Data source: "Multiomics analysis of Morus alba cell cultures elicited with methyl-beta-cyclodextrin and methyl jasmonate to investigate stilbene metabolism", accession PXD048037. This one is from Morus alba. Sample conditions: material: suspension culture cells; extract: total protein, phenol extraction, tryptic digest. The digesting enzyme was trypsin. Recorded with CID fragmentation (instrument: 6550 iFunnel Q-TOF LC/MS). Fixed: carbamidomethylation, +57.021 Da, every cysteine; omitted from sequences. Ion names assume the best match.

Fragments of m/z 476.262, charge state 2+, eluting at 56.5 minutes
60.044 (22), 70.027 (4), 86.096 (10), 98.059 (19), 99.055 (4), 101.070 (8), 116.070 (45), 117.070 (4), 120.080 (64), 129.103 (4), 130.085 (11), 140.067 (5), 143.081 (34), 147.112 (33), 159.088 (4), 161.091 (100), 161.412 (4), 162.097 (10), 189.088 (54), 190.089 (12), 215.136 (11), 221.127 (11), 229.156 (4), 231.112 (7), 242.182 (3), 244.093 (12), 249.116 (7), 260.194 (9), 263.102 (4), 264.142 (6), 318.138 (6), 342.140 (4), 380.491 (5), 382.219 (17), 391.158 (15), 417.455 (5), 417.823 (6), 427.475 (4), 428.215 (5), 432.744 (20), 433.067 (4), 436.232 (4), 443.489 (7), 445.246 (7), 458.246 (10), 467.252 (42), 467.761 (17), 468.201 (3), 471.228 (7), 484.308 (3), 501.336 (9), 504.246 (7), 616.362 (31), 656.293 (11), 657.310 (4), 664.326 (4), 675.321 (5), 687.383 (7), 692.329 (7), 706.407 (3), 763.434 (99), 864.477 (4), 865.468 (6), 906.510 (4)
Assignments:
y1 147.112
y2 260.194
y4 501.336
y5 616.362
y6 763.434
y6²⁺ 382.219
y7 864.477
y7²⁺ 432.744
b2 189.088
b6 692.329
y1-H2O 129.103
y1-NH3 130.085
y2-H2O 242.182
y4-NH3 484.308
b3-H2O 318.138
a1 60.044
a2 161.091
a6 664.326
p-H2O²⁺ 467.252
internal DQ 244.093
internal FD 263.102
internal FDQ 391.158
immonium L/I 86.096
immonium Q 101.070
immonium F 120.080
b2 isotope 190.089
Candidates, best first:
- STFDQLLK - near certain, 99%
Modifications: none
Chemical formula: C43H70N10O14
Calculated monoisotopic mass: 950.5073 Da
Matched intensity: 66%
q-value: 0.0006
Measured neutral mass: 950.509 Da
Stretches of unproven order: Q5-L6